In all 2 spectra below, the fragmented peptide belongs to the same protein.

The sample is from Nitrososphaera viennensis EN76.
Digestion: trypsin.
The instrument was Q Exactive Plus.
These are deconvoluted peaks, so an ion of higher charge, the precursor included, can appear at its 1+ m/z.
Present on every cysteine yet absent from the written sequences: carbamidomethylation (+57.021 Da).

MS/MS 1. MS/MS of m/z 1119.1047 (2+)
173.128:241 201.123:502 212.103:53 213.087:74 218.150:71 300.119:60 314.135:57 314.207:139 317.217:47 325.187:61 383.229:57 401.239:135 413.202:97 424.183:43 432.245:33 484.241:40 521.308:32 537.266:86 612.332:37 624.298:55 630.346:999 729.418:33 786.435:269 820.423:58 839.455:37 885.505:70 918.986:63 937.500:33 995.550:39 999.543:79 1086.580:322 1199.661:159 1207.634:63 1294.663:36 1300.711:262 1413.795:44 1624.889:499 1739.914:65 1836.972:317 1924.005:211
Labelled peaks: 173.13: a2 | 201.12: b2 | 212.10: int. PN | 213.09: int. PD | 218.15: y2 | 300.12: int. SPD | 314.14: int. PTD | 314.21: b3 | 317.22: y3 | 325.19: int. PNL | 383.23: b4-H2O | 401.24: b4 | 413.20: int. ISPD | 424.18: int. PDPN | 432.25: y4 | 484.24: int. PTDVA | 537.27: int. PDPNL | 612.33: y6-H2O | 630.35: y6 | 729.42: y7 | 786.44: y8 | 885.51: y9 | 918.99: y18++ | 937.50: b9 | 999.54: y10 | 1086.58: y11 | 1199.66: y12 | 1300.71: y13 | 1413.80: y14 | 1624.89: y16 | 1739.91: y17 | 1836.97: y18 | 1924.01: y19
Call: TVISPDPNLTISNVGVPTDVAK
Confidence in the match: 0.99
Alternatives: nothing close

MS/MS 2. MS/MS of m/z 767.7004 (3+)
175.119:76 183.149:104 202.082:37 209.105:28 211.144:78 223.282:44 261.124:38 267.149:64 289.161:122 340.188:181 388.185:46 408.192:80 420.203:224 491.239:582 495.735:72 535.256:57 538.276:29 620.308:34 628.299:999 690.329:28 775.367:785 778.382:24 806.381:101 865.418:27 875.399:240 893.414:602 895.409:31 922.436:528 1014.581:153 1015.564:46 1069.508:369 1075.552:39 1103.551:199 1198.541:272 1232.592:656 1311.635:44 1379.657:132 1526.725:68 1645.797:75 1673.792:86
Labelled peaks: 175.12: y1 | 183.15: int. PL-CO | 202.08: b2 | 209.11: int. HA | 211.14: int. PL | 261.12: b4++ | 289.16: y3 | 340.19: int. PLE | 388.19: y7++ | 420.20: y4 | 491.24: y5 | 495.74: b9++ | 535.26: y9++ | 628.30: y6 | 690.33: b12++ | 775.37: y7 | 778.38: a7 | 806.38: b7 | 865.42: a8 | 875.40: b8-H2O | 893.41: b8 | 922.44: y8 | 1069.51: y9 | 1075.55: a10 | 1103.55: b10 | 1198.54: y10 | 1232.59: b11 | 1311.64: y11 | 1379.66: b12 | 1526.73: b13 | 1645.80: a14 | 1673.79: b14
Call: SNYRDGLSPLEFFFHAMGGR
Confidence in the match: 0.99
Alternatives: nothing close

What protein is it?
Multifunctional fusion protein (rpoA, A0A060HJ87).

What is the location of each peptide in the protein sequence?
TVISPDPNLTISNVGVPTDVAK (380-401), SNYRDGLSPLEFFFHAMGGR (834-853).

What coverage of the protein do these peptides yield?
42 out of 1322 residues (3%).